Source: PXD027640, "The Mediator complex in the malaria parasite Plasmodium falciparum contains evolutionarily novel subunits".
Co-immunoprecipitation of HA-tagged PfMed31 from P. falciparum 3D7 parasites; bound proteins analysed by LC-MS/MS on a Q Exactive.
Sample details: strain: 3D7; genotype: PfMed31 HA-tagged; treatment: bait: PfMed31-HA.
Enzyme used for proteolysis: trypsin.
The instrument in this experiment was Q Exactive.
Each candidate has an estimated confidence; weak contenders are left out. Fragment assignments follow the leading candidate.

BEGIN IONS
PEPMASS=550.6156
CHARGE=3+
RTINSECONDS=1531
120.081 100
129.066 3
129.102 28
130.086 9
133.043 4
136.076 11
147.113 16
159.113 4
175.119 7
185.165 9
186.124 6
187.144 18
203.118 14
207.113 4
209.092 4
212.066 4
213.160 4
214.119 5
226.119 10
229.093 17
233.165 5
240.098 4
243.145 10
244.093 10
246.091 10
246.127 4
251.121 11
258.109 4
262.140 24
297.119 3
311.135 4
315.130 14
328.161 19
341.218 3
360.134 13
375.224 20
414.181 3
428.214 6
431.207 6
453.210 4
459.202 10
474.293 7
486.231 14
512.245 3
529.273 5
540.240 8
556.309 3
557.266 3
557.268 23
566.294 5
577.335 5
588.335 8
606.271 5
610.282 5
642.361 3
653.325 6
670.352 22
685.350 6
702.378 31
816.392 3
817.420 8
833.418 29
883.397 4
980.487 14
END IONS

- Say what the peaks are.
  - 120.081: imm. F
- 129.102: y1-H2O
- 130.086: y1-NH3
- 147.113: y1
- 185.165: internal VI-CO
- 186.124: internal NV-CO
- 213.160: internal VI
- 214.119: internal NV
- 226.119: b2-NH3
- 229.093: internal NN
- 243.145: b2
- 244.093: internal NE
- 246.091: internal MN
- 262.140: y2
- 297.119: internal NEA-H2O
- 315.130: internal NEA
- 328.161: internal NNV
- 360.134: internal MNN
- 375.224: y3
- 428.214: internal NEAL
- 459.202: internal MNNV
- 474.293: y4
- 486.231: b4
- 529.273: a5
- 540.240: b5-NH3
- 557.268: b5
- 588.335: y5
- 642.361: a6
- 653.325: b6-NH3
- 670.352: b6
- 685.350: y6-NH3
- 702.378: y6
- 816.392: y7-NH3
- 817.420: b7
- 833.418: y7
- 980.487: y8

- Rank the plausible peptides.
  NKNEALFMNNVIDK
Reliability: high